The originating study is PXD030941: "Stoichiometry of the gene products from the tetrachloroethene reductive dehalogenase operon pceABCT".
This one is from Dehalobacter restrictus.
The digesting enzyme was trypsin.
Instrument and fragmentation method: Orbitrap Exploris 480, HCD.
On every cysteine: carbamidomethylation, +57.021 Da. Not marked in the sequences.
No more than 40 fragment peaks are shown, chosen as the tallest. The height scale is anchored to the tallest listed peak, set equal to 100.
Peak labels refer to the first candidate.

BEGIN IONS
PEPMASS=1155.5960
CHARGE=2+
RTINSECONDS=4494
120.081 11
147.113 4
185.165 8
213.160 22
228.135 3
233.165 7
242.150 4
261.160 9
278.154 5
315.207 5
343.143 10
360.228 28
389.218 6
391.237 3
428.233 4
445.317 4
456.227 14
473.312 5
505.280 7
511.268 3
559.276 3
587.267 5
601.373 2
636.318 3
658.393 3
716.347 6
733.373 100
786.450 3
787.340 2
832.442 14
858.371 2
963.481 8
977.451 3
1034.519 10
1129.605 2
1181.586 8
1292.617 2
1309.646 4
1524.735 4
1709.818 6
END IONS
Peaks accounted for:
ion	m/z
immonium F	120.08
y(1)	147.11
a(2)	185.17
b(2)	213.16
internal NL	228.14
internal LF-CO	233.17
internal LQ	242.15
internal LF	261.16
y(2)	278.15
internal PMN	343.14
b(3)	360.23
internal FLQ	389.22
y(3)	391.24
a(4)	445.32
internal PMNL	456.23
b(4)	473.31
y(4)	505.28
internal PMNLM	587.27
b(5)	601.37
y(5)	636.32
b(6)	658.39
y(6)-NH3	716.35
y(6)	733.37
b(8)	786.45
y(7)	832.44
y(8)	963.48
y(9)	1034.52
b(11)	1129.61
y(10)	1181.59
y(11)-NH3	1292.62
y(11)	1309.65
y(13)	1524.74
y(16)	1709.82
First choice: VLFLQGGASQQFAMVPMNLMK
Reliability: 99%
Lower-ranked matches: n/a
Mods: none
Calculated mass: 2309.1734 Da
Precursor error: +1.7 ppm
Cleavages seen: 17 of 20
Source protein: Phosphoserine aminotransferase (serC, A0A857DEW4)
Location: 69-89
Taxon: Dehalobacter restrictus
Residues the ladder does not order: V1-L2, G7-A8, S9-Q10